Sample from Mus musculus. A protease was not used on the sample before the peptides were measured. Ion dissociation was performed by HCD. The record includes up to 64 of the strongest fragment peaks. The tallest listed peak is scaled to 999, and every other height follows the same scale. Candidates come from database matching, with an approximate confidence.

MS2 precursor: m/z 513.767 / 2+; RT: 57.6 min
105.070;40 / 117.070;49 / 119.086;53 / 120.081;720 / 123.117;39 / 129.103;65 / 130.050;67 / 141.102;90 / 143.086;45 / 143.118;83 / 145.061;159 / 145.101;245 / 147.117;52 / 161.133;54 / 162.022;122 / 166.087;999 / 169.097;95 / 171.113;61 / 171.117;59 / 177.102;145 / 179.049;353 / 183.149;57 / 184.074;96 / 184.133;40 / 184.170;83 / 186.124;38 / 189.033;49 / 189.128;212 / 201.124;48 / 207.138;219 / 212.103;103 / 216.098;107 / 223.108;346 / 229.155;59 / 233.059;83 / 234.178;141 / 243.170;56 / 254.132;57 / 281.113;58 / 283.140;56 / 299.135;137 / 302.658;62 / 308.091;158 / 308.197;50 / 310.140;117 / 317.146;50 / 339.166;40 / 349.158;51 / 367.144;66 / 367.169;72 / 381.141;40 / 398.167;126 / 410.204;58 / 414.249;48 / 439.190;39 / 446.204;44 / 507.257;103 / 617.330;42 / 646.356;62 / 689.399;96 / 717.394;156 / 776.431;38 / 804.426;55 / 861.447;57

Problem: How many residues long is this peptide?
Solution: 11 residues long.

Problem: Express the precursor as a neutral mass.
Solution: The neutral mass is 1025.519 Da, from (m/z − 1.00728) × 2.

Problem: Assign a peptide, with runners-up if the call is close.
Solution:
- APPSGPPISGF (very strong)

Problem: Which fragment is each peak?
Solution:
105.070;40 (n/a) / 117.070;49 (n/a) / 119.086;53 (n/a) / 120.081;720 (Imm-F) / 123.117;39 (n/a) / 129.103;65 (n/a) / 130.050;67 (n/a) / 141.102;90 (a2) / 143.086;45 (n/a) / 143.118;83 (n/a) / 145.061;159 (n/a) / 145.101;245 (n/a) / 147.117;52 (n/a) / 161.133;54 (n/a) / 162.022;122 (n/a) / 166.087;999 (y1) / 169.097;95 (b2) / 171.113;61 (n/a) / 171.117;59 (n/a) / 177.102;145 (n/a) / 179.049;353 (n/a) / 183.149;57 (n/a) / 184.074;96 (n/a) / 184.133;40 (n/a) / 184.170;83 (n/a) / 186.124;38 (n/a) / 189.033;49 (n/a) / 189.128;212 (n/a) / 201.124;48 (n/a) / 207.138;219 (n/a) / 212.103;103 (n/a) / 216.098;107 (n/a) / 223.108;346 (y2) / 229.155;59 (n/a) / 233.059;83 (n/a) / 234.178;141 (n/a) / 243.170;56 (n/a) / 254.132;57 (n/a) / 281.113;58 (n/a) / 283.140;56 (n/a) / 299.135;137 (n/a) / 302.658;62 (n/a) / 308.091;158 (n/a) / 308.197;50 (internal PPI) / 310.140;117 (y3) / 317.146;50 (n/a) / 339.166;40 (internal PPSG) / 349.158;51 (n/a) / 367.144;66 (n/a) / 367.169;72 (n/a) / 381.141;40 (n/a) / 398.167;126 (n/a) / 410.204;58 (b5) / 414.249;48 (n/a) / 439.190;39 (n/a) / 446.204;44 (n/a) / 507.257;103 (b6) / 617.330;42 (y6) / 646.356;62 (n/a) / 689.399;96 (a8) / 717.394;156 (b8) / 776.431;38 (a9) / 804.426;55 (b9) / 861.447;57 (b10)

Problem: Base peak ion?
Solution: That's y1 at m/z 166.087, in other words the last residue (F), charge 1+.

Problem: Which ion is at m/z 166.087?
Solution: That peak, m/z 166.087, is y1: the last residue (F), charge 1+.

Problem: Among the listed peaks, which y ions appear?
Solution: y1, y2, y3 and y6.

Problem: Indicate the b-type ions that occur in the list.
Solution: b2, b5, b6, b8, b9 and b10.